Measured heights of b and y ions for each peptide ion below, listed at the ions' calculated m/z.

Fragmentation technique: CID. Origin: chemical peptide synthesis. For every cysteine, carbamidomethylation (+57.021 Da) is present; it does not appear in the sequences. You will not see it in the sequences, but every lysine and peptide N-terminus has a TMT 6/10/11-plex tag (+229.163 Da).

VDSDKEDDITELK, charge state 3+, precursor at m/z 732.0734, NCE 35
329.239 70 b1
376.276 160 y1
444.266 330 b2
489.360 220 y2
502.295 40 b5^2+
531.298 20 b3
566.816 130 b6^2+
618.402 100 y3
624.330 679 b7^2+
646.325 440 b4
681.843 999 b8^2+
719.450 260 y4
738.385 40 b9^2+
774.948 769 y9^2+
788.909 80 b10^2+
832.534 689 y5
853.430 280 b11^2+
875.977 480 y11^2+
909.972 140 b12^2+
933.491 200 y12^2+
947.561 410 y6
1062.588 70 y7
1191.631 20 y8
1247.652 20 b7
1362.679 20 b8

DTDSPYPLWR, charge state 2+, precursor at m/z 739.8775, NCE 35
345.197 80 b1
361.198 20 y2
446.245 40 b2
474.282 10 y3
517.259 30 y8^2+
561.272 999 b3
571.335 70 y4
648.304 80 b4
745.357 10 b5
831.451 90 y6
908.420 210 b6
918.483 989 y7
1005.473 10 b7
1033.510 30 y8
1118.557 100 b8
1134.558 80 y9
1304.636 40 b9

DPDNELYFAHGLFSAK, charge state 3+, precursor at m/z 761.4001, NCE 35
530.311 67 y8^2+
534.345 27 y3
603.845 13 y9^2+
671.320 40 b4
681.413 810 y4
685.377 54 y10^2+
716.341 297 b10^2+
741.919 27 y11^2+
744.852 364 b11^2+
794.497 310 y5
800.362 203 b5
801.393 526 b12^2+
806.440 27 y12^2+
851.519 999 y6
874.928 216 b13^2+
913.446 310 b6
918.444 54 b14^2+
920.975 13 y14^2+
953.962 54 b15^2+
969.502 338 y15^2+
988.578 243 y7
1059.615 108 y8
1076.510 257 b7
1206.683 54 y9
1223.578 135 b8
1294.615 405 b9
1369.747 13 y10

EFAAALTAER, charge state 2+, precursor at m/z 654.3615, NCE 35
304.162 20 y2
330.687 20 y6^2+
359.213 509 b1
375.199 50 y3
476.246 120 y4
506.281 320 b2
577.318 480 b3
589.330 130 y5
648.355 360 b4
660.367 120 y6
719.393 869 b5
731.405 400 y7
802.442 490 y8
832.477 659 b6
933.524 390 b7
949.510 999 y9
1004.561 110 b8
1133.604 589 b9

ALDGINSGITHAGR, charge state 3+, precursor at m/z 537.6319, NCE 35
175.119 226 y1
220.622 97 y4^2+
232.140 97 y2
271.146 193 y5^2+
301.207 64 b1
303.178 290 y3
327.688 258 y6^2+
356.198 193 y7^2+
399.714 387 y8^2+
414.291 129 b2
440.236 644 y4
456.736 516 y9^2+
513.278 290 y10^2+
529.318 774 b3
541.284 129 y5
541.789 32 y11^2+
586.340 999 b4
599.302 97 y12^2+
654.368 451 y6
655.844 161 y13^2+
690.378 258 b12^2+
699.424 774 b5
711.390 451 y7
718.888 290 b13^2+
798.422 290 y8
813.467 322 b6
900.499 161 b7
912.465 161 y9
957.520 387 b8
1070.604 129 b9
1171.652 64 b10

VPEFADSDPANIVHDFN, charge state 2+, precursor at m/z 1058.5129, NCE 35
329.239 70 b1
532.215 130 y4
555.334 40 b3
631.283 60 y5
702.402 30 b4
744.367 40 y6
773.440 40 b5
858.410 30 y7
861.438 120 b14^2+
888.466 260 b6
894.397 100 y16^2+
918.952 390 b15^2+
975.498 30 b7
992.486 270 b16^2+
1026.500 460 y9
1090.525 999 b8
1141.527 10 y10
1228.559 110 y11
1258.615 50 b10
1343.586 10 y12
1372.658 100 b11
1414.623 10 y13
1485.742 200 b12
1561.692 20 y14
1584.811 360 b13
1787.787 150 y16

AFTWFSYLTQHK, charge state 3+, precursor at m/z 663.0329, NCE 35
257.171 79 y2^2+
301.207 32 b1
371.724 111 y4^2+
376.276 999 y1
428.266 63 y5^2+
448.276 32 b2
509.798 48 y6^2+
513.335 666 y2
549.323 143 b3
553.314 63 y7^2+
626.848 63 y8^2+
641.393 270 y3
719.888 32 y9^2+
735.403 285 b4
742.441 349 y4
770.411 32 y10^2+
806.411 460 b11^2+
843.946 79 y11^2+
855.525 95 y5
882.471 159 b5
969.503 222 b6
1018.588 16 y6
1105.620 32 y7
1132.567 143 b7
1245.651 95 b8
1346.698 32 b9
1474.757 16 b10

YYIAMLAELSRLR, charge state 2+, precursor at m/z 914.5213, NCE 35
288.203 68 y2
393.234 363 b1
444.304 45 y3
479.296 68 y8^2+
531.336 68 y4
556.297 704 b2
580.334 45 y10^2+
636.876 45 y11^2+
644.420 454 y5
669.381 590 b3
718.408 136 y12^2+
740.418 704 b4
770.923 522 b11^2+
773.463 68 y6
827.465 590 b12^2+
844.500 250 y7
871.459 999 b5
957.584 182 y8
984.543 431 b6
1055.580 477 b7
1088.625 159 y9
1159.662 272 y10
1184.622 590 b8
1272.746 136 y11
1297.706 159 b9
1384.738 91 b10
1435.809 136 y12
1540.839 204 b11
1653.924 295 b12

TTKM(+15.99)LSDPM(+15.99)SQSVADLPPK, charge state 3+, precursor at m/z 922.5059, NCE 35
331.218 11 b1
376.276 326 y1
395.265 11 b3^2+
468.783 11 b4^2+
473.328 141 y2
525.325 22 b5^2+
568.841 43 b6^2+
570.381 815 y3
626.355 760 b7^2+
635.864 22 y10^2+
683.465 358 y4
748.399 54 b9^2+
757.908 65 y12^2+
789.523 33 b3
791.915 43 b10^2+
798.492 130 y5
815.421 43 y13^2+
855.944 141 b11^2+
858.937 315 y14^2+
869.529 304 y6
899.460 130 b12^2+
948.994 174 b13^2+
968.598 54 y7
984.513 185 b14^2+
1042.026 717 b15^2+
1049.643 22 b5
1055.630 76 y8
1098.568 999 b16^2+
1136.675 22 b6
1147.095 22 b17^2+
1167.626 11 y17^2+
1251.702 185 b7
1270.720 22 y10
1514.809 141 y12

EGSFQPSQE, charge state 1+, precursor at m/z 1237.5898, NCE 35
359.213 20 b1
416.234 20 b2
460.204 50 y4
503.266 90 b3
650.335 170 b4
778.393 999 b5
875.446 30 b6
879.384 20 y8
962.478 90 b7
1090.537 270 b8

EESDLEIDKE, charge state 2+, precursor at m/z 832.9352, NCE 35
359.213 110 b1
431.740 10 y5^2+
488.255 200 b2
505.318 949 y2
545.795 40 y7^2+
575.287 90 b3
589.311 20 y8^2+
620.345 180 y3
690.314 809 b4
733.429 230 y4
759.409 789 b9^2+
803.398 210 b5
862.472 110 y5
932.441 390 b6
975.556 629 y6
1045.525 150 b7
1090.583 70 y7
1160.552 999 b8
1177.615 190 y8
1306.658 80 y9

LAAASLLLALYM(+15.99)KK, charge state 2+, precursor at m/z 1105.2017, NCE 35
343.254 80 b1
376.276 140 y1
414.291 130 b2
485.328 160 b3
556.366 180 b4
643.398 240 b5
670.922 40 y7^2+
727.464 30 y8^2+
733.534 220 y2
756.482 460 b6
784.007 20 y9^2+
827.523 60 y10^2+
863.041 50 y11^2+
869.566 999 b7
880.569 250 y3
898.560 30 y12^2+
917.567 140 b13^2+
934.078 50 y13^2+
982.650 909 b8
1043.632 609 y4
1053.687 899 b9
1156.716 430 y5
1166.771 470 b10
1227.754 579 y6
1329.834 140 b11
1340.838 480 y7
1453.922 260 y8
1476.870 110 b12
1567.006 90 y9
1654.038 150 y10
1725.075 80 y11
1796.112 80 y12
1834.128 160 b13
1867.149 70 y13